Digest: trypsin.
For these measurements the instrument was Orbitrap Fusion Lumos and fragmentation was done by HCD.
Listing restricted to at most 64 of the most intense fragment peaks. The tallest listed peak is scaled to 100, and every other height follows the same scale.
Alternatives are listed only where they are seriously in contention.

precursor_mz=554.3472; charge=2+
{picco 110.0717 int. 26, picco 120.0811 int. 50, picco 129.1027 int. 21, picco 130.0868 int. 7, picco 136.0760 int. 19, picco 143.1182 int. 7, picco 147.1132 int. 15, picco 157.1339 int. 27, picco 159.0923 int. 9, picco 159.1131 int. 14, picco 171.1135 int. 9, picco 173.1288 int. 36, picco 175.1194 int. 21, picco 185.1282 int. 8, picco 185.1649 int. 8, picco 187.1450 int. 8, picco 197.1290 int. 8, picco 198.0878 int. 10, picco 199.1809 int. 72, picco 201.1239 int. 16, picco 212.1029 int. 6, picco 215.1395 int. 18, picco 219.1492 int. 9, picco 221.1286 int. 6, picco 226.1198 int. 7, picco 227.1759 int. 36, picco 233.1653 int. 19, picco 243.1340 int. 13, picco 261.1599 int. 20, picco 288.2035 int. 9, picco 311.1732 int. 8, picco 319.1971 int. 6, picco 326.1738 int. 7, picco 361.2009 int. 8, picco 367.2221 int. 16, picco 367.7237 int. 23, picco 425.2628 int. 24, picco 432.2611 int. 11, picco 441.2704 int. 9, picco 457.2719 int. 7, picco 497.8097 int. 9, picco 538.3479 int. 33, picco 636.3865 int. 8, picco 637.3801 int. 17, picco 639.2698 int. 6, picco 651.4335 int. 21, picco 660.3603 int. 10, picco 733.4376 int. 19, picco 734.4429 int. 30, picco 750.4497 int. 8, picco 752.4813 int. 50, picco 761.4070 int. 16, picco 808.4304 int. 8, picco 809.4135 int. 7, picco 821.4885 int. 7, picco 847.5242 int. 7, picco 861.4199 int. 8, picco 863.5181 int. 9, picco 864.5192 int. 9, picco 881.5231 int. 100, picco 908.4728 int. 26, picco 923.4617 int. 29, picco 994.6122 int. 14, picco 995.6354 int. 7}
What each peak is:
- 175.1194: y1
- 288.2035: y2
- 425.2628: y3
- 538.3479: y4
- 651.4335: y5
- 752.4813: y6
- 881.5231: y7
- 441.2704: y7²⁺
- 994.6122: y8
- 497.8097: y8²⁺
- 227.1759: b2
- 457.2719: b4
- 261.1599: y4-NH3²⁺
- 863.5181: y7-H2O
- 432.2611: y7-H2O²⁺
- 199.1809: a2
- 187.1450: internal TL-CO
- 197.1290: internal TL-H2O
- 215.1395: internal TL
- 243.1340: internal LE
- 110.0717: immonium H
- 864.5192: y7-H2O iso1
Candidate: LLETLIHLR (99%)
Molecular formula: C51H90N14O13
Theoretical neutral mass: 1106.6812 Da
Cleavages seen: 8 of 8
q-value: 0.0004
Precursor neutral mass: 1106.680 Da
Stretches of unproven order: none